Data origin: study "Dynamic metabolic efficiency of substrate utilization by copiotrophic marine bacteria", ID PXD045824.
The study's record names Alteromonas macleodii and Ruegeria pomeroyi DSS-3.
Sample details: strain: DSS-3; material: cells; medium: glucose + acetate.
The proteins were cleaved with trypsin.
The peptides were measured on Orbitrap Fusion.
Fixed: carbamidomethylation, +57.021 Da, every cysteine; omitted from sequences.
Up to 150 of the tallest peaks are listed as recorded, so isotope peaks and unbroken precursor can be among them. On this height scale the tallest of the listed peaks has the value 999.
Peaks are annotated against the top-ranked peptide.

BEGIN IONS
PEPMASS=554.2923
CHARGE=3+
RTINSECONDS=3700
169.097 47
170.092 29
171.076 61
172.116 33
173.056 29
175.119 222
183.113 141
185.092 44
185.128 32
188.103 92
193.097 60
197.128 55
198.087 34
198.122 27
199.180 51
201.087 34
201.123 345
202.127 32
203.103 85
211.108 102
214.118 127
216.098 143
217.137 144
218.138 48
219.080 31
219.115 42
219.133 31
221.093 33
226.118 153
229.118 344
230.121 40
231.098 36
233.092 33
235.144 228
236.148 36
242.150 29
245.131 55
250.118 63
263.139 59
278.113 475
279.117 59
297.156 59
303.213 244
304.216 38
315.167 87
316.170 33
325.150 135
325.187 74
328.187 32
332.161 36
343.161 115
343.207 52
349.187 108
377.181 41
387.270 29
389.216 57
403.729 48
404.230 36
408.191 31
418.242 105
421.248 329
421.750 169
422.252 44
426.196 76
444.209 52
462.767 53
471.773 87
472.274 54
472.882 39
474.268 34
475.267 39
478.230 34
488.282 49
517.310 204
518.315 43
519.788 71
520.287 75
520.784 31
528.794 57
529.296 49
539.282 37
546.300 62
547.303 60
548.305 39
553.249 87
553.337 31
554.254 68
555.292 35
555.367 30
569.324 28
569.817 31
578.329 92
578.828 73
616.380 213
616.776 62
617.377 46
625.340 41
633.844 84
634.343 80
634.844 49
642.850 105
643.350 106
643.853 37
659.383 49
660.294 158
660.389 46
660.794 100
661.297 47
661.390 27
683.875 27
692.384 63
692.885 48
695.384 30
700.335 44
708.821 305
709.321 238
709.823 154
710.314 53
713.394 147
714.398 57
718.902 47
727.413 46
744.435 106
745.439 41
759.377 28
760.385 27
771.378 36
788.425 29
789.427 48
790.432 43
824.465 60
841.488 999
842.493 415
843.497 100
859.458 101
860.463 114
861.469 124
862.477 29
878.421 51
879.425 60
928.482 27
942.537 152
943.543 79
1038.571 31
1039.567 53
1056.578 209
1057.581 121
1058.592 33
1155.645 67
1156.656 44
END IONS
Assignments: 303.213 (y(2) +RK), 418.242 (y(3) +D), 517.310 (y(4) +V), 616.380 (y(5) +V), 744.435 (y(6) +Q), 841.488 (y(7) +P), 421.248 (y(7)²⁺), 942.537 (y(8) +T), 471.773 (y(8)²⁺), 1056.578 (y(9) +N), 528.794 (y(9)²⁺), 1155.645 (y(10) +V), 578.329 (y(10)²⁺), 642.850 (y(11)²⁺ +E), 692.384 (y(12)²⁺ +V), 278.113 (b(3) +GGY), 377.181 (b(4) +V), 727.413 (y(6)-NH3), 824.465 (y(7)-NH3), 462.767 (y(8)-H2O²⁺), 1038.571 (y(9)-H2O), 519.788 (y(9)-H2O²⁺), 520.287 (y(9)-NH3²⁺), 569.324 (y(10)-H2O²⁺), 569.817 (y(10)-NH3²⁺), 633.844 (y(11)-H2O²⁺), 683.875 (y(12)-NH3²⁺), 250.118 (a(3)), 349.187 (a(4)), 188.103 (internal NT-CO), 193.097 (internal GY-CO), 198.087 (internal NT-H2O), 198.122 (internal PQ-CO), 201.123 (internal VE-CO), 211.108 (internal VE-H2O), 214.118 (internal VN), 216.098 (internal NT), 221.093 (internal GY), 226.118 (internal PQ), 229.118 (internal VE), 235.144 (internal YV-CO), 263.139 (internal YV), 297.156 (internal VNT-H2O), 315.167 (internal VNT), 325.150 (internal EVN-H2O), 325.187 (internal PQV), 328.187 (internal VEV), 343.161 (internal EVN), 444.209 (internal EVNT), 539.282 (internal PQVVD), 695.384 (internal PQVVDR), 202.127 (internal VE-CO isotope), 230.121 (internal VE isotope), 236.148 (internal YV-CO isotope), 279.117 (b(3) isotope), 304.216 (y(2) isotope), 316.170 (internal VNT isotope), 421.750 (y(7)²⁺ isotope), 422.252 (y(7)²⁺ 2nd isotope), 472.274 (y(8)²⁺ isotope), 518.315 (y(4) isotope), 520.784 (y(9)-NH3²⁺ isotope), 529.296 (y(9)²⁺ isotope), 578.828 (y(10)²⁺ isotope), 634.343 (y(11)-H2O²⁺ isotope), 634.844 (y(11)-H2O²⁺ 2nd isotope), 643.350 (y(11)²⁺ isotope), 643.853 (y(11)²⁺ 2nd isotope), 692.885 (y(12)²⁺ isotope), 745.439 (y(6) isotope), 842.493 (y(7) isotope), 843.497 (y(7) 2nd isotope), 943.543 (y(8) isotope), 1057.581 (y(9) isotope), 1058.592 (y(9) 2nd isotope), 1156.656 (y(10) isotope)
Proposed peptides: {"GGYVEVNTPQVVDRK": 0.99}
Modifications: none
Elemental formula: C72H117N21O24
Explained intensity: 64%
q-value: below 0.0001
Neutral mass: 1659.855 Da
Residues whose order the peaks leave open: G1-Y3, R14-K15